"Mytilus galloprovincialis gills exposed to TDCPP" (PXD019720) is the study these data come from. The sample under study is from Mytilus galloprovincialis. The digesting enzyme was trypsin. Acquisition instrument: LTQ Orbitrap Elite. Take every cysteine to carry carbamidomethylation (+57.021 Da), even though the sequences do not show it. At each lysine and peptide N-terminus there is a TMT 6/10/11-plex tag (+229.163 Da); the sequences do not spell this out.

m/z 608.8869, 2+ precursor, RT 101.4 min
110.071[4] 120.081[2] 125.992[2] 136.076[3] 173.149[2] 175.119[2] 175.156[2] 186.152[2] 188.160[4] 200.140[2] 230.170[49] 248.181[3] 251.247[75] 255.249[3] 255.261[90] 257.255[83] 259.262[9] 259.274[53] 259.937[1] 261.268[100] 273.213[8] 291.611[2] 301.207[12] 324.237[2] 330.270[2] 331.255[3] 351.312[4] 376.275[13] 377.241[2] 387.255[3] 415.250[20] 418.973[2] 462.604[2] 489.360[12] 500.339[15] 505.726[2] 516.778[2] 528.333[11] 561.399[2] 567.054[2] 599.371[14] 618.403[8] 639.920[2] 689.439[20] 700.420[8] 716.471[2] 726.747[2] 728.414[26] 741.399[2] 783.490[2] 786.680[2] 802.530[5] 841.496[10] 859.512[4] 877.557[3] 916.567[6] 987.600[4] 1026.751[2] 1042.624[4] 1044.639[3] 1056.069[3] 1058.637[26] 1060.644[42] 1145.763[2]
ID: ANIAELK
Confidence: 0.85
Close rivals: ANLAEIK (0.15)
Mass alone cannot separate the I and L versions.
Molecular formula: C49[13C]8H99N11[15N]2O15; Backbone bonds with an ion: 6 of 6; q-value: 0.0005
Matched peaks for the leading candidate: intact tag = 230.17 | a1 = 273.21 | b1 = 301.21 | y1 = 376.28 | a2 = 387.26 | b2 = 415.25 | y2 = 489.36 | a3 = 500.34 | b3 = 528.33 | b4 = 599.37 | y3 = 618.40 | y4 = 689.44 | a5 = 700.42 | b5 = 728.41 | y5 = 802.53 | b6 = 841.50 | y6 = 916.57